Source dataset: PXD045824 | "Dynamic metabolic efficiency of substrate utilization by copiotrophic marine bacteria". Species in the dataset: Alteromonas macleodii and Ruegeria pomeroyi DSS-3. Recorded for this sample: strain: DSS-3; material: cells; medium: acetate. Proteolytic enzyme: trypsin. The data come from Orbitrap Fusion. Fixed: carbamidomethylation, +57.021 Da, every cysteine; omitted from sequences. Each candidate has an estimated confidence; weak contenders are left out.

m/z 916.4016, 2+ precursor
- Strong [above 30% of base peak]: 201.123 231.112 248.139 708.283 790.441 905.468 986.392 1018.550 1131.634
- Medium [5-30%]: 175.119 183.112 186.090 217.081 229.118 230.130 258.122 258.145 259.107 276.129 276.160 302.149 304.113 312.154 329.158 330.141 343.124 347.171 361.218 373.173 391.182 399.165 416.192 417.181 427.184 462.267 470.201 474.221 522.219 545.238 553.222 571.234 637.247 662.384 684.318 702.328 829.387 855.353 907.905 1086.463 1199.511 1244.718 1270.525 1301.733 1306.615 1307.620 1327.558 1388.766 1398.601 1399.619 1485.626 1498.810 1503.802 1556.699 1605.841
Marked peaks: y2 at 276.160 | y3 at 391.182 | y4 at 522.219 | y5 at 637.247 | y6 at 708.283 | y7 at 855.353 | y8 at 986.392 | y10 at 1199.511 | y11 at 1270.525 | y12 at 1327.558 | y13 at 1398.601 | y14 at 1485.626 | b2 at 276.129 | b3 at 347.171 | y2-18 at 258.145 | y3-18 at 373.173 | b2-18 at 258.122 | b2-17 at 259.107 | b3-18 at 329.158 | b3-17 at 330.141 | b4-18 at 416.192 | b4-17 at 417.181 | b6-17 at 545.238 | b9-17 at 829.387 | a2 at 248.139
Possible sequences:
  QFASAGANVMFADMDEK (very high, 99%)
PTMs: none
Monoisotopic mass: 1830.7917 Da
Error: -1.6 ppm
From protein: 7-alpha-hydroxysteroid dehydrogenase, putative (SPO3654, Q5LMA9)
Protein's organism: Ruegeria pomeroyi
Order not fixed by the main ion series: Q1-F2, N8-V9, E16-K17
Probable co-eluting peptide: EVTDSGLLLDGATVTSVR/2 at m/z 916.98, with y1 at 175.119 | b2 at 229.118 | y3 at 361.218 | y4 at 462.267 | y6 at 662.384 | b7 at 702.328 | y8 at 790.441 | y9 at 905.468 | y10 at 1018.550 | y11 at 1131.634 | y12 at 1244.718 | y13 at 1301.733 | y14 at 1388.766 | y15 at 1503.802